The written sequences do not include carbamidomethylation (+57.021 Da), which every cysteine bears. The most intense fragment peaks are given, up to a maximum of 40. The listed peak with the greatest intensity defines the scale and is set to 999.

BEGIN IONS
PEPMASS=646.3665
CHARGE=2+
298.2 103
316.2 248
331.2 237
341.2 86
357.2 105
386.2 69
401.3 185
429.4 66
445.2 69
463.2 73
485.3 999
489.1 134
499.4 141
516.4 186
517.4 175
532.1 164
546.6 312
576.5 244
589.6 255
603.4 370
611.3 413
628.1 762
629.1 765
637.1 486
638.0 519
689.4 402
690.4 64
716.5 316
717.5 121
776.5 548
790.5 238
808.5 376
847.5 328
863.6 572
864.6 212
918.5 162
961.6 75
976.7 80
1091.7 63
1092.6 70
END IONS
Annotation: b4+ = 445.2, y4-NH3+ = 499.4, y4+ = 516.4, y9++ = 546.6, b5+ = 576.5, y5+ = 629.1, precursor-H2O++ = 637.1, y6+ = 716.5, y6+ 13C = 717.5, b7+ = 776.5, y7+ = 847.5, y9+ = 1091.7
Matches:
#1 LSEDMSLKLKK, probability 95%
Modifications: none; Formula: C56H102N14O18S; Share of listed intensity explained: 33%; Backbone bonds with an ion: 5 of 10; Protein match: TEL2-interacting protein 1 (TTI1, P36097); Position in protein: 479-489; Observed mass: 1290.718 Da

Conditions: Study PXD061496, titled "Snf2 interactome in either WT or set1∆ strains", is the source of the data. Sample from Saccharomyces cerevisiae. Digestion enzyme: trypsin. Acquisition instrument: Orbitrap Fusion. Fragment tolerance: 0.5 m/z.